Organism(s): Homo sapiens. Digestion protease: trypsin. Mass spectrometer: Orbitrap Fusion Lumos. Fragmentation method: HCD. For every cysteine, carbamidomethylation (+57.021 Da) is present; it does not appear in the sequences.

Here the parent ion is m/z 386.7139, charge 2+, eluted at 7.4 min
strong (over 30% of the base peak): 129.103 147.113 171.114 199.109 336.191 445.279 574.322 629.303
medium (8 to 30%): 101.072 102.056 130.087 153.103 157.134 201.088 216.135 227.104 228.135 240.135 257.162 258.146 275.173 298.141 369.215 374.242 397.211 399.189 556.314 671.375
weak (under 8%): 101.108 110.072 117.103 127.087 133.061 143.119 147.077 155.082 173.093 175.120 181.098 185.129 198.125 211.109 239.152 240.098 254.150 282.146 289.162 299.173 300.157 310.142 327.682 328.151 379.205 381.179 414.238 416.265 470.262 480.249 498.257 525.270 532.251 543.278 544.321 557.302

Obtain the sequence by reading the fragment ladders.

Precursor m/z 386.7139 at 2+ works out to 771.413 Da neutral mass.

y series, reading in from the C-terminus, initial value water plus a proton (19.018):
y1 147.113: +128.095 = K
y2 275.173: +128.060 = Q
y3 374.242: +99.069 = V
y4 445.279: +71.037 = A
y5 574.322: +129.043 = E
y6 671.375: +97.053 = P
Beyond the last y ion, up to the whole peptide (MH+): 101.05 = T

For the b series, read from the N-terminus and start from a proton (1.007):
b2 199.109: +198.102 = possibly P + T (order not shown)
b3 328.151: +129.042 = E
b4 399.189: +71.038 = A
b5 498.257: +99.068 = V
The gap from the last b ion to the whole peptide (MH+, less water) is 256.15, which corresponds to possibly K + Q (order not shown)

We match the spectrum to TPEAVQK, calculated mass 771.413 Da.

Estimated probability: 99%
Assigned peaks: immonium Q at 101.072, immonium K at 101.108, immonium E at 102.056, y1-H2O at 129.103, y1-NH3 at 130.087, y1 at 147.113, a2 at 171.114, EA-CO internal at 173.093, b2-H2O at 181.098, b2 at 199.109, EA internal at 201.088, PE internal at 227.104, VQ internal at 228.135, y2-H2O at 257.162, y2-NH3 at 258.146, y2 at 275.173, PEA internal at 298.141, AVQ internal at 299.173, a3 at 300.157, b3-H2O at 310.142, y6-NH3(2+) at 327.682, b3 at 328.151, y6(2+) at 336.191, y3 at 374.242, b4-H2O at 381.179, PEAV internal at 397.211, b4 at 399.189, y4 at 445.279, a5 at 470.262, b5-H2O at 480.249, b5 at 498.257, PEAVQ internal at 525.270, y5-H2O at 556.314, y5 at 574.322, y6 at 671.375